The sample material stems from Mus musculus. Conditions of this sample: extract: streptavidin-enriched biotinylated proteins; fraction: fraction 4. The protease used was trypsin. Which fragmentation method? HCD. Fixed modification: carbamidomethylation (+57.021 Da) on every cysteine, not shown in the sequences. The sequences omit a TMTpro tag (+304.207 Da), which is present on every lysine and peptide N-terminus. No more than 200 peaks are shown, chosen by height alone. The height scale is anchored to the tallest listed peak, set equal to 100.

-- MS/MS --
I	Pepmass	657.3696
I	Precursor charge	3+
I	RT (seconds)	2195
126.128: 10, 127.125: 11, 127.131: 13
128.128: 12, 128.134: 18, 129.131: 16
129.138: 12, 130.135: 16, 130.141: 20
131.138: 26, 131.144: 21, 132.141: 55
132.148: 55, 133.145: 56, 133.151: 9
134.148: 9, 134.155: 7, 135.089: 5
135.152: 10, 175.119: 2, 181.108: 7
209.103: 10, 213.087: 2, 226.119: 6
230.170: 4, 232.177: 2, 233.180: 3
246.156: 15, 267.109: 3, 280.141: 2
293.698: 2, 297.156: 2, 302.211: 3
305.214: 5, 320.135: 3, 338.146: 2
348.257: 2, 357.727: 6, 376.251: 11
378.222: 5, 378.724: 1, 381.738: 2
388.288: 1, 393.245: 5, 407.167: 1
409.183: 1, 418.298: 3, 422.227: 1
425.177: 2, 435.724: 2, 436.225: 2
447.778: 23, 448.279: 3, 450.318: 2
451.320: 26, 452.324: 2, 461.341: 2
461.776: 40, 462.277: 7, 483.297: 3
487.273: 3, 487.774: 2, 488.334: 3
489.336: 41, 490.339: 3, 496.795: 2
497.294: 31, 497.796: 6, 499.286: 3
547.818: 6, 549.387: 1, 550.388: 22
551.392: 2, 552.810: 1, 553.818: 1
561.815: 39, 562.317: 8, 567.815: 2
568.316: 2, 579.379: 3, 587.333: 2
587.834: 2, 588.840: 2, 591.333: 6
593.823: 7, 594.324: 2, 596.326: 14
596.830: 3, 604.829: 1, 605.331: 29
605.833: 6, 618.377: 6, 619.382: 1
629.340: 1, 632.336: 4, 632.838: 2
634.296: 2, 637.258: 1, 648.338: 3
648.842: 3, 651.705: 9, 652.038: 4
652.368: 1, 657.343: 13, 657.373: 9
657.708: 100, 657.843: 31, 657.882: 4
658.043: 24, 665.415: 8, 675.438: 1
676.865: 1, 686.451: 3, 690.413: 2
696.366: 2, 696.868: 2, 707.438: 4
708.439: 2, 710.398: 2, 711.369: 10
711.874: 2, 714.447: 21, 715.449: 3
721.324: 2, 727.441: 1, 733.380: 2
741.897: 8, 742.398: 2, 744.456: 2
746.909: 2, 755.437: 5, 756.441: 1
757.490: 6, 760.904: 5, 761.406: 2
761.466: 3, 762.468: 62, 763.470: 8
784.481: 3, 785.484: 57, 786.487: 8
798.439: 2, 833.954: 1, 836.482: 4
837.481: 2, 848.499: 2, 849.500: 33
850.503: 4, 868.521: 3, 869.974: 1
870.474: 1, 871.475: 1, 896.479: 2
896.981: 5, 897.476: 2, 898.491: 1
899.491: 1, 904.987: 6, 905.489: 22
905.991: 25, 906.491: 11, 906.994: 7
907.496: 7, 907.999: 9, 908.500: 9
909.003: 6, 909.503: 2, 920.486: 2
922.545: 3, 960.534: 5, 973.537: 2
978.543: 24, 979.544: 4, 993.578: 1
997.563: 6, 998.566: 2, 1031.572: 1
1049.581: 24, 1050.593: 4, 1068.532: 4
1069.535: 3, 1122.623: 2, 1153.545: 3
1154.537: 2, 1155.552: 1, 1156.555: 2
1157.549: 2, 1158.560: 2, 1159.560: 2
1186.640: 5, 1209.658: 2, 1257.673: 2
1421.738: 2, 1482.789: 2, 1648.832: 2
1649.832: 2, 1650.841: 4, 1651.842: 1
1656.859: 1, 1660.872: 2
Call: LAEHIEHEQQK
Probability correct: 0.99
Mods: only the fixed ones
Molecular formula: C74[13C]14H142N20[15N]4O26
Precursor error: -0.4 ppm
Intensity explained: 33%
Protein's organism: Mus musculus
Measured neutral mass: 1969.087 Da
Order not fixed by the main ion series: none
Labelled peaks:
126.128  reporter ion
127.125  reporter ion
127.131  reporter ion
128.128  reporter ion
128.134  reporter ion
129.131  reporter ion
129.138  reporter ion
130.135  reporter ion
130.141  reporter ion
131.138  reporter ion
131.144  reporter ion
132.141  reporter ion
132.148  reporter ion
133.145  reporter ion
133.151  reporter ion
134.148  reporter ion
134.155  reporter ion
135.152  reporter ion
305.214  tag ion
378.222  b4^2
378.724  b4^2+i
418.298  b1
451.320  y1
452.324  y1+i
461.341  a2
487.273  y5^2
487.774  y5^2+i
489.336  b2
490.339  b2+i
499.286  b6^2
567.815  b7^2
568.316  b7^2+i
579.379  y2
618.377  b3
619.382  b3+i
632.336  b8^2
632.838  b8^2+i
657.373  precursor^3
676.865  y8^2
690.413  y3-17
696.366  b9^2
696.868  b9^2+i
707.438  y3
708.439  y3+i
727.441  a4
755.437  b4
756.441  b4+i
836.482  y4
837.481  y4+i
868.521  b5
973.537  y5
997.563  b6
998.566  b6+i